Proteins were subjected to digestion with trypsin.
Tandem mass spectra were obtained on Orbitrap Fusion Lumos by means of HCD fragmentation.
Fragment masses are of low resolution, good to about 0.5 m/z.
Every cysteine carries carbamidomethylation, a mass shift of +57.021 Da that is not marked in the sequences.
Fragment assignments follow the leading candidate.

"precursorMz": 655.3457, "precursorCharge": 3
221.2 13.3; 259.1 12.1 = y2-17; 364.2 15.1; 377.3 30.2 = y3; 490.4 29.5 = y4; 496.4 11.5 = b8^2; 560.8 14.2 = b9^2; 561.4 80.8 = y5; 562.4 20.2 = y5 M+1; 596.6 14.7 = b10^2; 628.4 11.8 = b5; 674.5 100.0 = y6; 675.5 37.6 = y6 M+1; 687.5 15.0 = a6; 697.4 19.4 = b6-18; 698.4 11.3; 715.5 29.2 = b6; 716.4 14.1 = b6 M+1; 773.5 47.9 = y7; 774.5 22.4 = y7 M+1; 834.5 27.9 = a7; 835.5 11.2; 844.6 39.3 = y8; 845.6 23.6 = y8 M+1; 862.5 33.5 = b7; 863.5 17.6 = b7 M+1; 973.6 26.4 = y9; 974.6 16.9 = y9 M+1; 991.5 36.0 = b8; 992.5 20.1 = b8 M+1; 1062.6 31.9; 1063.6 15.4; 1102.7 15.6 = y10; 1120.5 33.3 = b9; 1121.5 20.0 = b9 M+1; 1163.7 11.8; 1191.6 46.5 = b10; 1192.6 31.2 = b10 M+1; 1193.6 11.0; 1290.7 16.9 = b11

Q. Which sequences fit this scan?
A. KLEEQSFEEAVLALTEK
Confidence in the match: 99%